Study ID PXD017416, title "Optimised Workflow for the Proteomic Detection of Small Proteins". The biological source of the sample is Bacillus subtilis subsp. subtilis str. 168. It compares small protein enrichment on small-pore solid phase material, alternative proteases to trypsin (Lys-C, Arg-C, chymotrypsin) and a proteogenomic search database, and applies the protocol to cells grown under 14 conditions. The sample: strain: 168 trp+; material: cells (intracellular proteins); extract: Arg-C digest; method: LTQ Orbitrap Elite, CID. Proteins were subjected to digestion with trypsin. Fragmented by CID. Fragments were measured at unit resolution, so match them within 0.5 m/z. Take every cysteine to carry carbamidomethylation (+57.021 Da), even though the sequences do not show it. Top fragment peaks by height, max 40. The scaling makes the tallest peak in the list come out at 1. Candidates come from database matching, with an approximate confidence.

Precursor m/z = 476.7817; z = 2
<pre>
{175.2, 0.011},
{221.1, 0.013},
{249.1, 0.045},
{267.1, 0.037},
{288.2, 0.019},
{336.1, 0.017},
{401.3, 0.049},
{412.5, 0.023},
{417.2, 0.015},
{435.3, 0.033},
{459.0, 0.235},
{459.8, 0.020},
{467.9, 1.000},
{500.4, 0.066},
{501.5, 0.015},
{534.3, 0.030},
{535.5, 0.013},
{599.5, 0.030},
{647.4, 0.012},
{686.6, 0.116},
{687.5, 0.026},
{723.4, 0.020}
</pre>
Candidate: EHSVVLIR (prob. 99%)
PTMs: none
Chemical formula: C42H73N13O12
Theoretical neutral mass: 951.5502 Da
Precursor error: -1.4 ppm
Matched intensity: 82%
Backbone bonds with an ion: 6 of 7
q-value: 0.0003
Species: Bacillus subtilis
Termini: one end was not made by the enzyme
Residues whose order the peaks leave open: none
Peak annotations: 467.9 (p-H2O++), 686.6 (y6), 500.4 (y4), 401.3 (y3), 249.1 (b2-H2O), 267.1 (b2), 435.3 (b4-H2O), 534.3 (b5-H2O), 599.5 (y5), 687.5 (y6 13C), 412.5 (y7++), 336.1 (b3-H2O), 501.5 (y4 13C), 535.5 (b5-H2O 13C), 647.4 (b6-H2O), 175.2 (y1)